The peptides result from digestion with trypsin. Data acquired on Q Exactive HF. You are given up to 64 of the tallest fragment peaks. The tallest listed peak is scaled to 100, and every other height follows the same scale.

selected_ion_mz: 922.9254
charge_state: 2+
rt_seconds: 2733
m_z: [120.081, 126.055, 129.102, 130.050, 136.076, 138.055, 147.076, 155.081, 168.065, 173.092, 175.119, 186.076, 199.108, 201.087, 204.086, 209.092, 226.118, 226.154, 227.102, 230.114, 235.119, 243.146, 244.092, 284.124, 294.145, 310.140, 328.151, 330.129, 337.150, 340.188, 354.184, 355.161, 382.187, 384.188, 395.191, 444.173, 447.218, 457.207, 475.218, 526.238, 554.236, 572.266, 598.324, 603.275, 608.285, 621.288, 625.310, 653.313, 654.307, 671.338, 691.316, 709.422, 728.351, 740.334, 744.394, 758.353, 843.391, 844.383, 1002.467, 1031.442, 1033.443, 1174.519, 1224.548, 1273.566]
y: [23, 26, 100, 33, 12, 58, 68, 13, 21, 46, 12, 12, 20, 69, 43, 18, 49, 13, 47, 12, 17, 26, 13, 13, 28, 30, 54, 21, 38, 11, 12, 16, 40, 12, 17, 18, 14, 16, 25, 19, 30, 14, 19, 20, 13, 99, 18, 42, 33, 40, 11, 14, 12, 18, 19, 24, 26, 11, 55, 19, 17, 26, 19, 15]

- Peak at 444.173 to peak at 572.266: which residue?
  Between the peaks lies a gap of 128.093, matching lysine (K), for which the residue mass is 128.095.

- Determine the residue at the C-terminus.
  Residue: glutamine (Q).

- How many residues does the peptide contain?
  16 residues long.

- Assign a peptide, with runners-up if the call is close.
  {"AEENKVGDPFHPETFQ": "99%"}

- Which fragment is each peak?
  immonium F at 120.081; y1-17 at 130.050; y1 at 147.076; a2 at 173.092; internal PE-28 at 199.108; b2 at 201.087; internal PE-18 at 209.092; internal PE at 227.102; internal HP at 235.119; internal NK at 243.146; internal EN at 244.092; y2 at 294.145; internal PET-18 at 310.140; internal PET at 328.151; b3 at 330.129; internal PFH at 382.187; y3 at 395.191; b4 at 444.173; internal PETF at 475.218; b5 at 572.266; y5-18 at 603.275; internal PFHPE at 608.285; y5 at 621.288; b6-17 at 654.307; b6 at 671.338; b7 at 728.351; y6-18 at 740.334; y6 at 758.353; b8 at 843.391; y8 at 1002.467; y10 at 1174.519; b11 at 1224.548; y11 at 1273.566

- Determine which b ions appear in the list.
  b2, b3, b4, b5, b6, b7, b8 and b11.

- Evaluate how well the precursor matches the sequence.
  The theoretical value, m/z 922.9261, yields a relative error of -0.8 ppm.